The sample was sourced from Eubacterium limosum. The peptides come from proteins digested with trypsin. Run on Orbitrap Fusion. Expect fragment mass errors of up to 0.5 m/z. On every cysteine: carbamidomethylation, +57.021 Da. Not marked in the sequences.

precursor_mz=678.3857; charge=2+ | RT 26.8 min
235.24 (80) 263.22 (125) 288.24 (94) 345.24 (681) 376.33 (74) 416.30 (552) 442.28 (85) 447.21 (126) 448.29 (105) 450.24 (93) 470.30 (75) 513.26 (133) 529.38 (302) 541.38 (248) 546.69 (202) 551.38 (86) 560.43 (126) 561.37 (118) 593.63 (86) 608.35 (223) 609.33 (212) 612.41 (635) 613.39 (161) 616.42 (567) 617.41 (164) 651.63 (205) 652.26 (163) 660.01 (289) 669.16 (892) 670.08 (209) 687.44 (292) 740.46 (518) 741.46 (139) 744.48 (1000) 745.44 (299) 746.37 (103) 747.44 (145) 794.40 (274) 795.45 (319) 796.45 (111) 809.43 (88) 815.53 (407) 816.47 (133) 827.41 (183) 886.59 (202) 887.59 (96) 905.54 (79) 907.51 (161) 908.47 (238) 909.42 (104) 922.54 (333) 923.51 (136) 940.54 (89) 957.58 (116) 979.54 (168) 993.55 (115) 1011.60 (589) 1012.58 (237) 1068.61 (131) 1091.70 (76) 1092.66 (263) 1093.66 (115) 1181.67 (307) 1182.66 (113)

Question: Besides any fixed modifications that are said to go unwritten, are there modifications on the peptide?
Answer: No modification to report.

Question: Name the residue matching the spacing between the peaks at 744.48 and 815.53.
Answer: A gap of 71.05 fits alanine (A), residue mass 71.04.

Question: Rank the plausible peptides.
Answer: VAVEAAAGASIAGIR, 0.99

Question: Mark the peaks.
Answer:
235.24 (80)[?] 263.22 (125)[?] 288.24 (94)[y(2)] 345.24 (681)[y(3)] 376.33 (74)[?] 416.30 (552)[y(4)] 442.28 (85)[a(5)] 447.21 (126)[?] 448.29 (105)[?] 450.24 (93)[?] 470.30 (75)[b(5)] 513.26 (133)[a(6)] 529.38 (302)[y(5)] 541.38 (248)[b(6)] 546.69 (202)[?] 551.38 (86)[?] 560.43 (126)[?] 561.37 (118)[?] 593.63 (86)[y(13) 2+] 608.35 (223)[?] 609.33 (212)[?] 612.41 (635)[b(7)] 613.39 (161)[b(7) 13C] 616.42 (567)[y(6)] 617.41 (164)[y(6) 13C] 651.63 (205)[?] 652.26 (163)[?] 660.01 (289)[?] 669.16 (892)[p-H2O 2+] 670.08 (209)[?] 687.44 (292)[y(7)] 740.46 (518)[b(9)] 741.46 (139)[b(9) 13C] 744.48 (1000)[y(8)] 745.44 (299)[y(8) 13C] 746.37 (103)[?] 747.44 (145)[?] 794.40 (274)[?] 795.45 (319)[?] 796.45 (111)[?] 809.43 (88)[b(10)-H2O] 815.53 (407)[y(9)] 816.47 (133)[y(9) 13C] 827.41 (183)[b(10)] 886.59 (202)[y(10)] 887.59 (96)[y(10) 13C] 905.54 (79)[?] 907.51 (161)[?] 908.47 (238)[?] 909.42 (104)[?] 922.54 (333)[b(11)-H2O] 923.51 (136)[b(11)-H2O 13C] 940.54 (89)[b(11)] 957.58 (116)[y(11)] 979.54 (168)[?] 993.55 (115)[b(12)-H2O] 1011.60 (589)[b(12)] 1012.58 (237)[b(12) 13C] 1068.61 (131)[b(13)] 1091.70 (76)[?] 1092.66 (263)[?] 1093.66 (115)[?] 1181.67 (307)[b(14)] 1182.66 (113)[b(14) 13C]

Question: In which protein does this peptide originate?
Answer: Indolepyruvate oxidoreductase subunit IorA (B2M23_17045, A0AAC9W4A9), residues 54 to 68; number of other genes with the same peptide: 2.

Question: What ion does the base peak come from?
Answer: m/z 744.48 is due to y(8), that is, the last 8 residues (GASIAGIR), charge 1+.

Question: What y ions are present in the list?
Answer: y2, y3, y4, y5, y6, y7, y8, y9, y10, y11 and y13.

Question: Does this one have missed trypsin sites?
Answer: None.